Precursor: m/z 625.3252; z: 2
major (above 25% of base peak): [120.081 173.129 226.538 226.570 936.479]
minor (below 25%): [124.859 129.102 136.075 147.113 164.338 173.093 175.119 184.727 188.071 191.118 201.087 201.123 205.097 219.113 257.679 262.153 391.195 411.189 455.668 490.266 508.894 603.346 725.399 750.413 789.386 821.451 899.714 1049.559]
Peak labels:
mz,ion
175.119,y1
262.153,y2
391.195,y3
490.266,y4
603.346,y5
750.413,y6
821.451,y7
936.479,y8
1049.559,y9
201.087,b2
411.189,b4-H2O
173.093,a2
191.118,int AF-CO
219.113,int AF
120.081,imm F
Peptide: EALDAFLVESR
Certainty: 99%
PTMs: none | Chemical formula: C55H88N14O19 | Theoretical neutral mass: 1248.6350 Da | Share of listed intensity explained: 44% | Bonds covered: 9 of 10 | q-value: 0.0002 | Order not shown by the fragments: E1-A2

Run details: Derived from Fomitopsis pinicola. The sample was digested using trypsin. Which instrument? Orbitrap Exploris 480.